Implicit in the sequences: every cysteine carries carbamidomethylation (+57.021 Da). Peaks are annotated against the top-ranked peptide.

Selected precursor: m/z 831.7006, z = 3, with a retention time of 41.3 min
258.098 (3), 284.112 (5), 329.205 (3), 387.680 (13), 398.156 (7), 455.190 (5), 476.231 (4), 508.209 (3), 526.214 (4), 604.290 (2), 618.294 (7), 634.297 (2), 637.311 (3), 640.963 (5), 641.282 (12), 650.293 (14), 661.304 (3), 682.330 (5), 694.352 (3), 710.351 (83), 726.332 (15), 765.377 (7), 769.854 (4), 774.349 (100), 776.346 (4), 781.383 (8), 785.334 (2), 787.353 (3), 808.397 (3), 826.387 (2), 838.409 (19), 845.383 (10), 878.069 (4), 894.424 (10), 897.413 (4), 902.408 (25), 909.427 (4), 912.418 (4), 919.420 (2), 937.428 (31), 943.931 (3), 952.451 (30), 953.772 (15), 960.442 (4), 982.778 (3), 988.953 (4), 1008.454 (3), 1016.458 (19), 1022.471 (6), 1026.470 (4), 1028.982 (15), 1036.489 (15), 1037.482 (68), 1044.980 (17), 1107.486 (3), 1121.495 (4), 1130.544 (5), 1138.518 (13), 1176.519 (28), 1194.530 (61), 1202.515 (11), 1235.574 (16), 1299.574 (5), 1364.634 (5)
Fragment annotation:
387.680	y7^2
476.231	y4
508.209	b7-H2O
526.214	b7
604.290	y5
641.282	y13-H2O^2
650.293	y13^2
661.304	y6
710.351	y7-CH4SO
774.349	y7
787.353	b18-H2O^2
808.397	b10
838.409	y9-CH4SO
845.383	y8
902.408	y9
919.420	b11-H2O
937.428	b11
952.451	y10-CH4SO
1016.458	y10
1107.486	b13
1138.518	y12-CH4SO
1176.519	b14-H2O
1194.530	b14
1202.515	y12
1235.574	y13-CH4SO
1299.574	y13
Matches:
  GDAGPAGPKGEP(ox)GSPGENGAP(ox)GQM(ox)GPR	doubtful
  GDAGPAGPKGEP(ox)GSPGENGAP(ox)GQMGP(ox)R	doubtful
The fragments leave the site open.
Precursor neutral mass: 2492.080 Da

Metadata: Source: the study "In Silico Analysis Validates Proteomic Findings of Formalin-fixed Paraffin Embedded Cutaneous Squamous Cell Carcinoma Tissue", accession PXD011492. Sample origin: Homo sapiens. Sample conditions: material: skin tissue, formalin-fixed paraffin-embedded, laser-capture microdissected; clinical group: normal skin. Enzyme: trypsin. Analysis was carried out on LTQ Orbitrap.